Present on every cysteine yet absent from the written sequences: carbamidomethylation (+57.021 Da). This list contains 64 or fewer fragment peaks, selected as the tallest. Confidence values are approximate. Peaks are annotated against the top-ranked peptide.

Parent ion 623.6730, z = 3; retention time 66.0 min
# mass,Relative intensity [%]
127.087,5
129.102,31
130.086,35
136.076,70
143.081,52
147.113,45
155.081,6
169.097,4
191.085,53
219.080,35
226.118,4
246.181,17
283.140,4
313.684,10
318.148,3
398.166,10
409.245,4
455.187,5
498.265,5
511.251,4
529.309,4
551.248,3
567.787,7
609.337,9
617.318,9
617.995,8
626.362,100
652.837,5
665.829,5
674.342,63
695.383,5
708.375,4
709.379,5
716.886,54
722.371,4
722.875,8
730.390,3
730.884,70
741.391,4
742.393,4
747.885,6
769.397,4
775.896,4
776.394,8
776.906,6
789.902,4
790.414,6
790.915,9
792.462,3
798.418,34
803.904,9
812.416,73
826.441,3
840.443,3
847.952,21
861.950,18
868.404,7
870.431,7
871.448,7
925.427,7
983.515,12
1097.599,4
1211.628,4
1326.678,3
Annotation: y1 = 147.113 | y2 = 246.181 | y3 = 409.245 | y7 = 792.462 | b9²⁺ = 567.787 | b10²⁺ = 617.318 | b11²⁺ = 674.342 | b12²⁺ = 730.884 | b13²⁺ = 812.416 | b14²⁺ = 861.950 | y1-H2O = 129.102 | y1-NH3 = 130.086 | b6-NH3 = 769.397 | b11-NH3²⁺ = 665.829 | b12-NH3²⁺ = 722.371 | b13-NH3²⁺ = 803.904 | precursor-NH3³⁺ = 617.995 | immonium Y = 136.076
Peptide call: (carb)-SERLTRYQGVNLYVK
Estimated confidence: 55%
Precursor neutral mass: 1867.997 Da

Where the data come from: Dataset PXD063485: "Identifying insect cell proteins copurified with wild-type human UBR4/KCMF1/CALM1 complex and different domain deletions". The sample comes from Trichoplusia ni. The sample was digested using trypsin. MS2 spectra: HCD, acquired on Orbitrap Exploris 480.